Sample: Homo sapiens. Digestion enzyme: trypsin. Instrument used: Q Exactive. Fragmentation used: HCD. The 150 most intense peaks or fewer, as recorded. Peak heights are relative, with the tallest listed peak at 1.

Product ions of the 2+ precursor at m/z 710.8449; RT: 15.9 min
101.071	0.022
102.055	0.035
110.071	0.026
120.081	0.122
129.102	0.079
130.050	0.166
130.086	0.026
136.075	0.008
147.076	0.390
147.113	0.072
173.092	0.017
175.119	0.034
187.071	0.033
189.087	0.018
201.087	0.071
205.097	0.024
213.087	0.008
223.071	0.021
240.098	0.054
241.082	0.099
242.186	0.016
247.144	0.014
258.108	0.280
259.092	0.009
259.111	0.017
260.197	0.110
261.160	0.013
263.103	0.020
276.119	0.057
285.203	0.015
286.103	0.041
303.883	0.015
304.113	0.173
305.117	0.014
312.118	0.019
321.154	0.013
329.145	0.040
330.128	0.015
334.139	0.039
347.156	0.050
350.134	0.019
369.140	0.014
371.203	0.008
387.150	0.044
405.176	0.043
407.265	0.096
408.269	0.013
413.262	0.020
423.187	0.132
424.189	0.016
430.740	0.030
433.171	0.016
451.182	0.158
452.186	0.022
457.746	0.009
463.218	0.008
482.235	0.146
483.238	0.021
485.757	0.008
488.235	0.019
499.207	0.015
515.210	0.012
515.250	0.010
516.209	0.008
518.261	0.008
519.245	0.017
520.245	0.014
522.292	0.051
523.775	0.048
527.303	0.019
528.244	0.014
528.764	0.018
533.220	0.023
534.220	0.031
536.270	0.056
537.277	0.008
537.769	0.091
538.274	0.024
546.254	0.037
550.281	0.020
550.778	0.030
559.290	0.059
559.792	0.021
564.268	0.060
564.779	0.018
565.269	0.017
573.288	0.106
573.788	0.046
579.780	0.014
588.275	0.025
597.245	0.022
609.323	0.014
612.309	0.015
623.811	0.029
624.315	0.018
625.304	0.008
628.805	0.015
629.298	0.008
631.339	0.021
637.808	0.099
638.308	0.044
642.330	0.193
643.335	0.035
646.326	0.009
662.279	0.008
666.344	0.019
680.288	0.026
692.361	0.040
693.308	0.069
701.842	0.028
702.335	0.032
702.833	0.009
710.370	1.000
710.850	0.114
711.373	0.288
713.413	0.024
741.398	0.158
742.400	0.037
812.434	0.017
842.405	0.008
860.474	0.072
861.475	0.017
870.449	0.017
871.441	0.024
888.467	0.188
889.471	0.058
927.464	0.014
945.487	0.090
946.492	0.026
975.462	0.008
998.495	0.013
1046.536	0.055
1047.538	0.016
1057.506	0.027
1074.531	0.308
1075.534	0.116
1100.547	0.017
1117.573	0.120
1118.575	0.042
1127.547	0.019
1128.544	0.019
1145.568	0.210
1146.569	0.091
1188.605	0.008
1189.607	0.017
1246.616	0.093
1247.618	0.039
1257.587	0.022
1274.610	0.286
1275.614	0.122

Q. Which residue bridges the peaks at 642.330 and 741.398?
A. Taking the difference yields 99.068, in agreement with valine (V), residue mass 99.068.

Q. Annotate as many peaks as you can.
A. 147.08 [y1 +Q], 276.12 [y2 +E], 347.16 [y3 +A], 533.22 [y5 +GE], 680.29 [y6 +F], 285.20 [b2 +RK], 413.26 [b3 +Q], 527.30 [b4 +N], 642.33 [b5 +D], 741.40 [b6 +V], 371.20 [b6 2+], 888.47 [b7 +F], 945.49 [b8 +G], 1074.53 [b9 +E], 537.77 [b9 2+], 1145.57 [b10 +A], 573.29 [b10 2+], 1274.61 [b11 +E], 637.81 [b11 2+], 130.05 [y1-NH3], 258.11 [y2-H2O], 259.09 [y2-NH3], 329.15 [y3-H2O], 330.13 [y3-NH3], 515.21 [y5-H2O], 662.28 [y6-H2O], 625.30 [b5-NH3], 870.45 [b7-H2O], 871.44 [b7-NH3], 1057.51 [b9-NH3], 528.76 [b9-H2O 2+], 1127.55 [b10-H2O], 1128.54 [b10-NH3], 564.78 [b10-NH3 2+], 1257.59 [b11-NH3], 628.81 [b11-H2O 2+], 629.30 [b11-NH3 2+], 860.47 [a7], 1046.54 [a9], 1117.57 [a10], 1246.62 [a11], 701.84 [p-H2O 2+], 702.34 [p-NH3 2+], 173.09 [int(EA-CO)], 187.07 [int(GE)], 201.09 [int(EA)], 205.10 [int(FG)], 247.14 [int(VF)], 334.14 [int(FGE)], 387.15 [int(GEAE)], 405.18 [int(FGEA)], 101.07 [Imm-Q], 102.06 [Imm-E], 120.08 [Imm-F], 259.11 [y2-H2O M+1], 516.21 [y5-H2O M+1], 538.27 [b9 2+ M+1], 573.79 [b10 2+ M+1], 638.31 [b11 2+ M+1], 643.34 [b5 M+1], 702.83 [p-NH3 2+ M+1], 742.40 [b6 M+1], 861.48 [a7 M+1], 889.47 [b7 M+1], 946.49 [b8 M+1], 1047.54 [a9 M+1], 1075.53 [b9 M+1], 1118.58 [a10 M+1], 1146.57 [b10 M+1], 1247.62 [a11 M+1], 1275.61 [b11 M+1]

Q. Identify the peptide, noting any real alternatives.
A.
- RKQNDVFGEAEQ (confidence 99%)

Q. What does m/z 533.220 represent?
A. The peak at m/z 533.220 is y5: the last 5 residues (GEAEQ), charge 1+.

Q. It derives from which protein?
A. Rab GDP dissociation inhibitor alpha (GDI1, P31150), residues 436 to 447.

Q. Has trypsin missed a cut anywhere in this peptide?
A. 2 altogether: after R1 and K2.